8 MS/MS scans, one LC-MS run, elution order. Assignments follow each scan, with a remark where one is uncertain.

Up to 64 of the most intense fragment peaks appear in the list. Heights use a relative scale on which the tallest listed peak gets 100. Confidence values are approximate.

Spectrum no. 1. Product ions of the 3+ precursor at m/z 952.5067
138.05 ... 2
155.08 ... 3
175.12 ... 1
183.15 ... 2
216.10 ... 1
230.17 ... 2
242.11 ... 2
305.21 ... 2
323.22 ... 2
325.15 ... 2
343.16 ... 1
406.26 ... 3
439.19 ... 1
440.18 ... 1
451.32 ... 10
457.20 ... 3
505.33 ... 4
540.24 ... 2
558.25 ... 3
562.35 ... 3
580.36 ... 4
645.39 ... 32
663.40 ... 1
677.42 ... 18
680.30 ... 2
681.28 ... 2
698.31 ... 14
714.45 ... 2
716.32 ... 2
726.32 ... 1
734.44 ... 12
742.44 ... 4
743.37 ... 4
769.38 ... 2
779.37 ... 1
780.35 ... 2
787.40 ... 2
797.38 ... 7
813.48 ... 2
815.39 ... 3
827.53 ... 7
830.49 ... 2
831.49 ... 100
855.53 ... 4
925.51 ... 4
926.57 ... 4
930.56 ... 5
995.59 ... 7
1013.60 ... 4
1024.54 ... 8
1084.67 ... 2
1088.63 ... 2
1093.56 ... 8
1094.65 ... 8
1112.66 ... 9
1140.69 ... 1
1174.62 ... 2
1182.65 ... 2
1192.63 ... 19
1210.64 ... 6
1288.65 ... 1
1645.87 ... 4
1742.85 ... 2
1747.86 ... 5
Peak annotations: 451.32 = y1 +K[TMTpro] | 580.36 = y2 +E | 677.42 = y3 +P | 734.44 = y4 +G | 831.49 = y5 +P | 930.56 = y6 +V | 1088.63 = y8 +GT | 1645.87 = y14 | 406.26 = b1 +[TMTpro]-T | 505.33 = b2 +V | 562.35 = b3 +G | 743.37 = b4 +T[Phospho] | 1024.54 = b7 +PIA | 1210.64 = b9 +SV | 813.48 = y5-H2O | 645.39 = b4-H3PO4 | 742.44 = b5-H3PO4 | 855.53 = b6-H3PO4 | 926.57 = b7-H3PO4 | 1013.60 = b8-H3PO4 | 1093.56 = b8-H2O | 1112.66 = b9-H3PO4 | 1192.63 = b9-H2O | 1182.65 = a9 | 155.08 = int PG | 216.10 = int TN | 242.11 = int PGS | 343.16 = int PGST | 457.20 = int PGSTN | 558.25 = int PGSTNT | 305.21 = cleaved tag
Proposed peptides:
- [TMTpro]-TVGT[Phospho]PIASVPGSTNTGTVPGPEK[TMTpro] (prob. 98%)
Bond coverage: 13 of 22

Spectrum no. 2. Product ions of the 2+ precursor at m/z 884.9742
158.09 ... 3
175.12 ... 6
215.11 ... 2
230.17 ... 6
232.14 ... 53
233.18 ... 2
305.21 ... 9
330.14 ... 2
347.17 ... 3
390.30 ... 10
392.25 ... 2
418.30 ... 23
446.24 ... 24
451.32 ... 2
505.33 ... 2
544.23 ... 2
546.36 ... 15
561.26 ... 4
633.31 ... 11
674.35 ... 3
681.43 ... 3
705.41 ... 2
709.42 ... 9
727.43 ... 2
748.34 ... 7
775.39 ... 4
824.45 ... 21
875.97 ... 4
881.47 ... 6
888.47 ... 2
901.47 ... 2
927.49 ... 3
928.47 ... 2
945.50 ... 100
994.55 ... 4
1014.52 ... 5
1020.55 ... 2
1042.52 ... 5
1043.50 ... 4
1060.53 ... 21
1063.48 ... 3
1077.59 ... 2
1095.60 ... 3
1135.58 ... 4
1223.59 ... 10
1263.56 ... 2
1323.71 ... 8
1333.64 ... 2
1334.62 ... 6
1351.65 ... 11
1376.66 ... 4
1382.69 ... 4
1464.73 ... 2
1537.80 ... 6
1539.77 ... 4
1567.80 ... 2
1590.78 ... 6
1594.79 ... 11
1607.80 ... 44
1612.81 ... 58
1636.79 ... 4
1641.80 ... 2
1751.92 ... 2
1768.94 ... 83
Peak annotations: 175.12 = y1 +R | 232.14 = y2 +G | 347.17 = y3 +D | 446.24 = y4 +V | 561.26 = y5 +D | 674.35 = y6 +L | 775.39 = y7 +T | 888.47 = y8 +L | 945.50 = y9 +G | 1060.53 = y10 +N[Deamidated] | 1223.59 = y11 +Y | 1351.65 = y12 +Q | 418.30 = b1 +[TMTpro]-I | 546.36 = b2 +Q | 709.42 = b3 +Y | 824.45 = b4 +N[Deamidated] | 881.47 = b5 +G | 994.55 = b6 +L | 1095.60 = b7 +T | 1323.71 = b9 +LD | 1537.80 = b11 +VD | 158.09 = y1-NH3 | 215.11 = y2-NH3 | 330.14 = y3-NH3 | 544.23 = y5-NH3 | 927.49 = y9-H2O | 928.47 = y9-NH3 | 1042.52 = y10-H2O | 1043.50 = y10-NH3 | 1333.64 = y12-H2O | 1334.62 = y12-NH3 | 1077.59 = b7-H2O | 390.30 = a1 | 681.43 = a3 | 875.97 = precursor-H2O^2 | 1768.94 = precursor | 305.21 = cleaved tag
Proposed peptides:
- [TMTpro]-IQYN[Deamidated]GLTLDVDGR (prob. 99%)
Bond coverage: 12 of 12

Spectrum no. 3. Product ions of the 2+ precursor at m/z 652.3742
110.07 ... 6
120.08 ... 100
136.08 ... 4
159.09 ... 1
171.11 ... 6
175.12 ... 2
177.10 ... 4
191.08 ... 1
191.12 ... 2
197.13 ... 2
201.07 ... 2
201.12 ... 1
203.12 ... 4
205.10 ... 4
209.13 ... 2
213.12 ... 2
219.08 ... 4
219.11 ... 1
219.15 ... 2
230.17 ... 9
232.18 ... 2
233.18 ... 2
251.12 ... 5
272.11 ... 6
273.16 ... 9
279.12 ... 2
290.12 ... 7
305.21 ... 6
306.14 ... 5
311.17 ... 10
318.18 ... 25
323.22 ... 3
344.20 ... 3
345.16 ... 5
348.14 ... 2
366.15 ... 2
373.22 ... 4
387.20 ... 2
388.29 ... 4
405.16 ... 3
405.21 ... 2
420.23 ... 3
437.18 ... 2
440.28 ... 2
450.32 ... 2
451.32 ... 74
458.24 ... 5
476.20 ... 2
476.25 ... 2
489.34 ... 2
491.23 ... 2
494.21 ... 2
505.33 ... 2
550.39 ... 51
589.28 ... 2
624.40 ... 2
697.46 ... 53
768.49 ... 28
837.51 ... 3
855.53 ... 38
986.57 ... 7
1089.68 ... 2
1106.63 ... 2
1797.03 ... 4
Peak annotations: 451.32 = y1 +K[TMTpro] | 550.39 = y2 +V | 697.46 = y3 +F | 768.49 = y4 +A | 855.53 = y5 +S | 986.57 = y6 +M | 171.11 = b2 +LG | 318.18 = b3 +F | 837.51 = y5-H2O | 589.28 = b6-H2O | 177.10 = int GF-CO | 191.08 = int MS-CO | 191.12 = int AF-CO | 201.07 = int MS-H2O | 205.10 = int GF | 219.08 = int MS | 219.11 = int AF | 251.12 = int FM-CO | 272.11 = int MSA-H2O | 279.12 = int FM | 290.12 = int MSA | 306.14 = int SAF | 348.14 = int FMS-H2O | 366.15 = int FMS | 405.21 = int SAFV | 437.18 = int FMSA | 120.08 = imm. F | 305.21 = cleaved tag
Proposed peptides:
- LGFMSAFVK[TMTpro] (prob. 99%)
Bond coverage: 7 of 8

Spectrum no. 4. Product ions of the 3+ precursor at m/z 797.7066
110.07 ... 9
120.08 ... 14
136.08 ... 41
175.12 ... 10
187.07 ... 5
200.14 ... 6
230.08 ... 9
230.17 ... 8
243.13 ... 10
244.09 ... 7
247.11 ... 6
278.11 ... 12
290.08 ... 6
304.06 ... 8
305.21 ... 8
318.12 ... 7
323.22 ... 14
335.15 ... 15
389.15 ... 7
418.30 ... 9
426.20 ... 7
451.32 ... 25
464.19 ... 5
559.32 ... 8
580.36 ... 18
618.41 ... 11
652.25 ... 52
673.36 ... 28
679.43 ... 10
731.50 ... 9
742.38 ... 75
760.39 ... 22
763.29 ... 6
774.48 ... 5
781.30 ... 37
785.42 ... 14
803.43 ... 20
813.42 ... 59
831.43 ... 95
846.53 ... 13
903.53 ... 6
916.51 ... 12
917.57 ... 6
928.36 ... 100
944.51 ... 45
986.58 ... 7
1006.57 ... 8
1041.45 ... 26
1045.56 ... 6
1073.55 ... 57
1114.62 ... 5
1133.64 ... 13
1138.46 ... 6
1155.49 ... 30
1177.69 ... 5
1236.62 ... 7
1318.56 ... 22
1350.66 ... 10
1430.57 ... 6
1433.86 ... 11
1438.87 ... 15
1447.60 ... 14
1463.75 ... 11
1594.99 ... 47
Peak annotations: 175.12 = y1 +R | 335.15 = y2 +C[Carbamidomethyl] | 464.19 = y3 +E | 652.25 = y5 +GM | 781.30 = y6 +E | 928.36 = y7 +F | 1041.45 = y8 +I | 1155.49 = y9 +N | 1318.56 = y10 +Y | 1447.60 = y11 +E | 559.32 = b2 +[TMTpro]-TH[Oxidation] | 673.36 = b3 +N | 760.39 = b4 +S | 831.43 = b5 +A | 944.51 = b6 +L | 1073.55 = b7 +E | 1236.62 = b8 +Y | 1350.66 = b9 +N | 1463.75 = b10 +I | 318.12 = y2-NH3 | 763.29 = y6-H2O | 1138.46 = y9-NH3 | 1430.57 = y11-NH3 | 742.38 = b4-H2O | 813.42 = b5-H2O | 803.43 = a5 | 916.51 = a6 | 1045.56 = a7 | 187.07 = int EG | 243.13 = int LE | 278.11 = int YN | 290.08 = int EC[Carbamidomethyl] | 110.07 = imm. H | 120.08 = imm. F | 136.08 = imm. Y | 305.21 = cleaved tag
Proposed peptides:
- [TMTpro]-TH[Oxidation]NSALEYNIFEGMEC[Carbamidomethyl]R (prob. 75%)

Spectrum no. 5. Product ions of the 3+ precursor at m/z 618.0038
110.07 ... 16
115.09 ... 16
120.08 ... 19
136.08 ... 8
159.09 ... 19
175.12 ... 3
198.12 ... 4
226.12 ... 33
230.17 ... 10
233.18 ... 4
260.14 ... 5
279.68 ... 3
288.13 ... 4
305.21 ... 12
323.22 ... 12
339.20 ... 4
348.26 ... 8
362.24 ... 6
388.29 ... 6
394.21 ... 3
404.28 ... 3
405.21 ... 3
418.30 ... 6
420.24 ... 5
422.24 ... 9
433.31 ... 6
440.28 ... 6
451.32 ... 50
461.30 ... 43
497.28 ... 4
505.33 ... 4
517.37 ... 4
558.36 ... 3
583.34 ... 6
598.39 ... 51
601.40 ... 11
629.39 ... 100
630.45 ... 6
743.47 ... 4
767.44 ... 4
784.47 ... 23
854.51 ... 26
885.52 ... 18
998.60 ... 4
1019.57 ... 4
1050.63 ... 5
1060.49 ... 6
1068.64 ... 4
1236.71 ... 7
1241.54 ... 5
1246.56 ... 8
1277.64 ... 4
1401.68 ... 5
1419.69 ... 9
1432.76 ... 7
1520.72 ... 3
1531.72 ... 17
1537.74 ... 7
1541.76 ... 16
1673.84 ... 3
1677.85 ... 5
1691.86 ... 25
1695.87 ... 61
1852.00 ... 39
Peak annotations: no assignments
Proposed peptides: no peptide assigned

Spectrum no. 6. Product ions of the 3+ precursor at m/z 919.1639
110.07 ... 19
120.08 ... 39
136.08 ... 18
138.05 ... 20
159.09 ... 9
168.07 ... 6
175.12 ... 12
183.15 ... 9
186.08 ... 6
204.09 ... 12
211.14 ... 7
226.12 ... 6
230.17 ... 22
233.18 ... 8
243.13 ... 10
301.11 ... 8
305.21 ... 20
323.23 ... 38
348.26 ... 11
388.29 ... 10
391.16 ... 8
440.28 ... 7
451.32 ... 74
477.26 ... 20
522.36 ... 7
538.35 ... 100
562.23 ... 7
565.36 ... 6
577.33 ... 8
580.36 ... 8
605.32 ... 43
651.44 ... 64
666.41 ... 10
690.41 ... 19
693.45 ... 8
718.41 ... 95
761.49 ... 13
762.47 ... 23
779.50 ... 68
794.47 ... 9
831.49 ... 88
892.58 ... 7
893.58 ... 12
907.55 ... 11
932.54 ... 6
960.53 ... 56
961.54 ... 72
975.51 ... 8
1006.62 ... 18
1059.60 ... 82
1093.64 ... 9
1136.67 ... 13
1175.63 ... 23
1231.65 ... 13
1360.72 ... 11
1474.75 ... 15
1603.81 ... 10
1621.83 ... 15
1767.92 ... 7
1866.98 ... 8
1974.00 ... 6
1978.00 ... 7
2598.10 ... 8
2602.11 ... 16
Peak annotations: 451.32 = y1 +K[TMTpro] | 538.35 = y2 +S | 651.44 = y3 +L | 779.50 = y4 +Q | 892.58 = y5 +I | 1006.62 = y6 +N | 477.26 = b2 +[TMTpro]-GD | 605.32 = b3 +Q | 718.41 = b4 +I | 831.49 = b5 +L | 960.53 = b6 +E | 1059.60 = b7 +V | 1231.65 = b9 +N[Deamidated]G | 761.49 = y4-H2O | 762.47 = y4-NH3 | 577.33 = a3 | 690.41 = a4 | 932.54 = a6 | 243.13 = int LE | 301.11 = int N[Deamidated]GQ | 391.16 = int NFE | 120.08 = imm. F | 305.21 = cleaved tag
Proposed peptides:
- [TMTpro]-GDQILEVN[Deamidated]GQNFENIQLSK[TMTpro] (prob. 90%)
Bond coverage: 13 of 18

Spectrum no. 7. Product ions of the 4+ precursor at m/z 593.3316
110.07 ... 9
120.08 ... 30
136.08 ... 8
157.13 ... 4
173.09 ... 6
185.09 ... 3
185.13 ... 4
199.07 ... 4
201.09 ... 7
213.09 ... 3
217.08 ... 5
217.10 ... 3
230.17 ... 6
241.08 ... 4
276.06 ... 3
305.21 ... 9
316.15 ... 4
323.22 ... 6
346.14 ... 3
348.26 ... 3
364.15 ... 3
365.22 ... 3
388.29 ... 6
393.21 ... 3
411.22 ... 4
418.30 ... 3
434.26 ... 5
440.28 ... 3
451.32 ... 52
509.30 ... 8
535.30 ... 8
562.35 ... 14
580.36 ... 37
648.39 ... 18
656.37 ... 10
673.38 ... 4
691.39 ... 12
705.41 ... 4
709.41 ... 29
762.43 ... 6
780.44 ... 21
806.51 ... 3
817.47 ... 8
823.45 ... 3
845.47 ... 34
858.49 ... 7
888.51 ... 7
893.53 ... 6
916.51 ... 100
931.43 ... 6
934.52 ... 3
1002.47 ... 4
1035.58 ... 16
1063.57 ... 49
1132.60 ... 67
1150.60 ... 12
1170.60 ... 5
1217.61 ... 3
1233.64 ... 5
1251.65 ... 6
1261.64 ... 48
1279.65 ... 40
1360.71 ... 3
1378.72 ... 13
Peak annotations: 451.32 = y1 +K[TMTpro] | 580.36 = y2 +E | 709.41 = y3 +E | 780.44 = y4 +A | 893.53 = y5 +L | 434.26 = b1 +[TMTpro]-E | 535.30 = b2 +T | 648.39 = b3 +L | 705.41 = b4 +G | 845.47 = b6 +T[Dehydrated]G | 916.51 = b7 +A | 1063.57 = b8 +F | 1150.60 = b9 +S | 1279.65 = b10 +E | 1378.72 = b11 +V | 562.35 = y2-H2O | 691.39 = y3-H2O | 762.43 = y4-H2O | 1132.60 = b9-H2O | 1261.64 = b10-H2O | 1360.71 = b11-H2O | 817.47 = a6 | 888.51 = a7 | 1035.58 = a8 | 1251.65 = a10 | 157.13 = int LA-CO | 173.09 = int AE-CO | 185.13 = int LA | 199.07 = int SE-H2O | 201.09 = int AE | 217.08 = int SE | 316.15 = int SEV | 346.14 = int FSE-H2O | 364.15 = int FSE | 120.08 = imm. F | 305.21 = cleaved tag
Proposed peptides:
- [TMTpro]-ETLGT[Dehydrated]GAFSEVVLAEEK[TMTpro] (prob. 80%)
- [TMTpro]-ETLGTGAFS[Dehydrated]EVVLAEEK[TMTpro] (prob. 5%)
These differ only in where the modification sits.

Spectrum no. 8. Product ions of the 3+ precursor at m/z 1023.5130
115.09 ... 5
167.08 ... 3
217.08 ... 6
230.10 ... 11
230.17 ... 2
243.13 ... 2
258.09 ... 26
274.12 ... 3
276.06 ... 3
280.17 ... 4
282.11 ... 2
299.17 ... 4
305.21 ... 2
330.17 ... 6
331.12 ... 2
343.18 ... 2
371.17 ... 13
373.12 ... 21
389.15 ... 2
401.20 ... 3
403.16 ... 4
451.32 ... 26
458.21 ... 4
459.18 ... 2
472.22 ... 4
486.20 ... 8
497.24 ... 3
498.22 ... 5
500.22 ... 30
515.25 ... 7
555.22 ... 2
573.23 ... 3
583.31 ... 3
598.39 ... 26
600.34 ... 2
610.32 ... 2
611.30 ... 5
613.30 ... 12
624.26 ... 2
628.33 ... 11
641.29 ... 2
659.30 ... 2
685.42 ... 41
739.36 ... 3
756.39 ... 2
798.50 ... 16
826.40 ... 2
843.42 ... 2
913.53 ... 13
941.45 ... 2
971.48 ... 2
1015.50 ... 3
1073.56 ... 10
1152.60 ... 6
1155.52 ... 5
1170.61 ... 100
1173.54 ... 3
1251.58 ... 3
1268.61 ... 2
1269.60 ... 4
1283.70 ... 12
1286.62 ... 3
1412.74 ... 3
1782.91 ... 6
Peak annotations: 451.32 = y1 +K[TMTpro] | 598.39 = y2 +F | 685.42 = y3 +S | 798.50 = y4 +L | 913.53 = y5 +D | 1073.56 = y6 +C[Carbamidomethyl] | 1170.61 = y7 +P | 1283.70 = y8 +L | 1412.74 = y9 +E | 1782.91 = y12 +PC[Carbamidomethyl]L | 217.08 = b2 +SE | 330.17 = b3 +I | 401.20 = b4 +A | 515.25 = b5 +N | 628.33 = b6 +I | 756.39 = b7 +Q | 843.42 = b8 +S | 971.48 = b10 +GA | 1173.54 = b12 +DS | 1286.62 = b13 +L | 1152.60 = y7-H2O | 497.24 = b5-H2O | 498.22 = b5-NH3 | 610.32 = b6-H2O | 611.30 = b6-NH3 | 739.36 = b7-NH3 | 826.40 = b8-NH3 | 1155.52 = b12-H2O | 1268.61 = b13-H2O | 1269.60 = b13-NH3 | 600.34 = a6 | 230.10 = int PC[Carbamidomethyl]-CO | 243.13 = int EI | 258.09 = int PC[Carbamidomethyl] | 276.06 = int C[Carbamidomethyl]D | 299.17 = int IAN | 331.12 = int SGAD | 371.17 = int LPC[Carbamidomethyl] | 373.12 = int PC[Carbamidomethyl]D | 389.15 = int C[Carbamidomethyl]DL | 403.16 = int C[Carbamidomethyl]LE | 458.21 = int SLPC[Carbamidomethyl] | 486.20 = int LPC[Carbamidomethyl]D | 500.22 = int PC[Carbamidomethyl]LE | 573.23 = int PC[Carbamidomethyl]DLS | 613.30 = int PC[Carbamidomethyl]LEL | 305.21 = cleaved tag
Proposed peptides:
- SEIANIQSGADSLPC[Carbamidomethyl]LELPC[Carbamidomethyl]DLSFK[TMTpro] (prob. 99%)
Bond coverage: 19 of 24

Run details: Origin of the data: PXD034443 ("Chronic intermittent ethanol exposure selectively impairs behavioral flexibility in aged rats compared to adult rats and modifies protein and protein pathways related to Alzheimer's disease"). The origin of the sample is Rattus norvegicus. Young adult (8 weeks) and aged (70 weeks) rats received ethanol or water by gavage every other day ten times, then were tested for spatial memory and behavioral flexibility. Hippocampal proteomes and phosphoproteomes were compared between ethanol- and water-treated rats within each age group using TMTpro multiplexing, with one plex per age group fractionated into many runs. Conditions of this sample: material: hippocampus; time: young adult (8 weeks old at start); tmt mix: ethanol gavage and water gavage rats; fraction: 20. Protein cleavage by trypsin. Instrument of acquisition: Q Exactive HF.